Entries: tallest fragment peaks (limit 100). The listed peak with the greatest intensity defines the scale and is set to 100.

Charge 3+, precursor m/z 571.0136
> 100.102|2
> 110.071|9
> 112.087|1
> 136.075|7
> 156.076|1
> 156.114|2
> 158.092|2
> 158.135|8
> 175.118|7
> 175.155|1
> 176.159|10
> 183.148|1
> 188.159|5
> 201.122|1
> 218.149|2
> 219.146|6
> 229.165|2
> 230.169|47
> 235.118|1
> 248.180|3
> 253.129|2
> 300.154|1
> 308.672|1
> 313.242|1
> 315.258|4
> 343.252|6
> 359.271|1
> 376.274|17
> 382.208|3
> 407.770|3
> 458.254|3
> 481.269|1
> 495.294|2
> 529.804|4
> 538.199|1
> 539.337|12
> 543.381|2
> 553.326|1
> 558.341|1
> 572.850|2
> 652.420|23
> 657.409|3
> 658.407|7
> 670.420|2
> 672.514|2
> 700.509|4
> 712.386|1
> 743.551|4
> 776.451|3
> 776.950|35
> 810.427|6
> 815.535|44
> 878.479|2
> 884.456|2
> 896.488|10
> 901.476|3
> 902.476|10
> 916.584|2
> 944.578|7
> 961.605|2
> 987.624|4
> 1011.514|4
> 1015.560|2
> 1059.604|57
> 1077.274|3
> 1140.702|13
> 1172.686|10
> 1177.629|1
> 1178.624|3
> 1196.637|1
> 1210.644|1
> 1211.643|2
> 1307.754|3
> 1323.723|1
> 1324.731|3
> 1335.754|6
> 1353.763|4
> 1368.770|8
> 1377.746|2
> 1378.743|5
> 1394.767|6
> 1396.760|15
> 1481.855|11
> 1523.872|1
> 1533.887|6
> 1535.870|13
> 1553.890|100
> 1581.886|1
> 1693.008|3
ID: (tmt)-LK(tmt)DEDLYK(tmt)
Match probability: 0.99
Calculated monoisotopic mass: 1710.0172 Da; Precursor mass error: +1.0 ppm; Backbone bonds with an ion: 7 of 7; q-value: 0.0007; Taxon: Nematostella vectensis; Precursor neutral mass: 1710.019 Da; Residues whose order the peaks leave open: none
What each peak is: b5 1059.604, cleaved tag 230.169, b3 815.535, y3 652.420, y1 376.274, y2 539.337, b6 1172.686, y5 896.488, y7 1368.770, b4 944.578, immonium Y 136.075, b7 1335.754, b1 343.252, a1 315.258, b2 700.509, y6 1011.514, a7 1307.754, a2 672.514, a4 916.584, y5-H2O 878.479

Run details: Source species: Nematostella vectensis. The sample: material: decellularized mesoglea (extracellular matrix). Peptides were generated by digestion with trypsin. Acquisition was done on Q Exactive.